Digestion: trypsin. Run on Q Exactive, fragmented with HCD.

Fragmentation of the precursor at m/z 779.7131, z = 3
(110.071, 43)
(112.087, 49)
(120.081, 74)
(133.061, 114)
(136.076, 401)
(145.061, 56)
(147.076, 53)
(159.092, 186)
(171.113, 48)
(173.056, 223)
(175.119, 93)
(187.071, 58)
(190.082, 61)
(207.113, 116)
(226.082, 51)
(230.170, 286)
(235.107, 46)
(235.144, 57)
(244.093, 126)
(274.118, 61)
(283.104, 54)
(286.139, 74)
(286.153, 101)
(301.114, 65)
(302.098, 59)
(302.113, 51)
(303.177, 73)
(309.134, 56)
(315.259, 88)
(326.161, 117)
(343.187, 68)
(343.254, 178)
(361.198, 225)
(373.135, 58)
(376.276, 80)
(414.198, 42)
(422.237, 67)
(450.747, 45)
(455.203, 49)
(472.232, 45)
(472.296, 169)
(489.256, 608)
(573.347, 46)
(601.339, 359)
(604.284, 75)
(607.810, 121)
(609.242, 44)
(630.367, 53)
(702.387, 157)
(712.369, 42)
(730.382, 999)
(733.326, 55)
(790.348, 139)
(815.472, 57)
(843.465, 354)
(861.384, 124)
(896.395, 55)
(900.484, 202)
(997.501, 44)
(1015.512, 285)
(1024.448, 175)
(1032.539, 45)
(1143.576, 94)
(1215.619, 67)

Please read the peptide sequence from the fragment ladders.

The neutral mass is 2336.117 Da for the 3+ precursor at m/z 779.7131.

In the y series, reading runs from the C-terminus and begins at water plus a proton (19.018):
y1 147.076: +128.058 = Q
y2 303.177: +156.101 = R
y3 489.256: +186.079 = W
y4 604.284: +115.028 = D
y5 733.326: +129.042 = E
y6 790.348: +57.022 = G
y7 861.384: +71.036 = A
y8 1024.448: +163.064 = Y
The last y ion falls 1312.68 short of MH+, which corresponds to residues left unassigned

b ions in order from the N-terminus, measured from a proton (1.007):
b1 343.254: +342.247 = L/I with the terminal +229.16
b2 472.296: +129.042 = E
b3 601.339: +129.043 = E
b4 730.382: +129.043 = E
b5 843.465: +113.083 = L/I
b6 900.484: +57.019 = G
b7 1015.512: +115.028 = D
b8 1143.576: +128.064 = Q

Across the two ladders, b 1143.576 to the complement of y 1024.448: 170.11 = tentatively A + V, or G + L/I, order unknown

Together the steps give [TMT6plex]-LEEELGDQ<170.11>YAGEDWRQ, with each open stretch written as its mass. Leu and Ile weigh the same, so both are written L.

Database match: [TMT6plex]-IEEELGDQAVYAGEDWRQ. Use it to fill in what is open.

The gap of 170.11 is AV, calculated 170.106.
Peptide mass: 2336.112 Da (calculated).

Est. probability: 99%
Interpreted peaks: 112.087 [imm. R-NH3] | 136.076 [imm. Y] | 145.061 [internal-GD-CO] | 147.076 [y1] | 159.092 [imm. W] | 171.113 [internal-LG] | 173.056 [internal-GD] | 187.071 [internal-GE] | 207.113 [internal-YA-CO] | 230.170 [intact tag] | 235.107 [internal-YA] | 244.093 [internal-DQ] | 274.118 [internal-DW-CO] | 286.139 [internal-LGD] | 286.153 [y2-NH3] | 301.114 [internal-GDQ] | 302.098 [internal-GED] | 302.113 [internal-DW] | 303.177 [y2] | 315.259 [a1] | 343.187 [internal-WR] | 343.254 [b1] | 373.135 [internal-AGED] | 414.198 [internal-LGDQ] | 472.232 [y3-NH3] | 472.296 [b2] | 489.256 [y3] | 573.347 [a3] | 601.339 [b3] | 604.284 [y4] | 702.387 [a4] | 712.369 [b4-H2O] | 730.382 [b4] | 733.326 [y5] | 790.348 [y6] | 815.472 [a5] | 843.465 [b5] | 861.384 [y7] | 900.484 [b6] | 997.501 [b7-H2O] | 1015.512 [b7] | 1024.448 [y8] | 1143.576 [b8]